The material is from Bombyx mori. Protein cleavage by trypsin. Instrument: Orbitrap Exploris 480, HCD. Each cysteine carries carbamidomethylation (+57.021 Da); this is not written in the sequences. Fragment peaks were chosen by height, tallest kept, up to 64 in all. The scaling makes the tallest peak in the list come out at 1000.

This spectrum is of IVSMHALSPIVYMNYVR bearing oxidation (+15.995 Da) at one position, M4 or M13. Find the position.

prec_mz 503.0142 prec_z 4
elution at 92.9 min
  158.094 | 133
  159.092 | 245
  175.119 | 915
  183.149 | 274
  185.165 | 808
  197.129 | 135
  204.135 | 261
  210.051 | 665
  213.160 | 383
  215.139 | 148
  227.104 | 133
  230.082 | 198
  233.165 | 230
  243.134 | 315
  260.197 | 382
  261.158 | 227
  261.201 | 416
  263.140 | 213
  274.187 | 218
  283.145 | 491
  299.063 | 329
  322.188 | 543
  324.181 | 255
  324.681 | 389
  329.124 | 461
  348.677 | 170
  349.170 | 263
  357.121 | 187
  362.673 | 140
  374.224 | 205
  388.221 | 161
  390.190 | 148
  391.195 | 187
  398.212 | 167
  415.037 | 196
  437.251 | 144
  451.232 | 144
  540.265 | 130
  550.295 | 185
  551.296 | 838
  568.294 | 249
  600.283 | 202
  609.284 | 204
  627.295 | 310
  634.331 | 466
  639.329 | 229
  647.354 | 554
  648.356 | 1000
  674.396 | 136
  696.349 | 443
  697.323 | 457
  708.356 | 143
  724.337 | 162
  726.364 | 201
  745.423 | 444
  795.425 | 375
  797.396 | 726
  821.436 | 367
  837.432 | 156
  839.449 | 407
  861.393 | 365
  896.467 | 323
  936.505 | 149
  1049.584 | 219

A modification at M13 accounts for b5 at 568.294, b8 at 839.449 and y6 at 861.393, whereas one at M4 does not. The modified site is M13, giving IVSMHALSPIVYM[+15.9949]NYVR.

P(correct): 0.98
Fragment ions: 158.09 [y1-NH3] | 175.12 [y1] | 185.17 [a2] | 213.16 [b2] | 274.19 [y2] | 322.19 [HAL internal] | 437.25 [y3] | 551.30 [y4] | 568.29 [b5] | 634.33 [y5-CH4SO] | 639.33 [b6] | 647.35 [b12-H2O 2+] | 797.40 [y6-CH4SO] | 821.44 [b8-H2O] | 839.45 [b8] | 861.39 [y6] | 896.47 [y7-CH4SO] | 936.51 [b9] | 1049.58 [b10]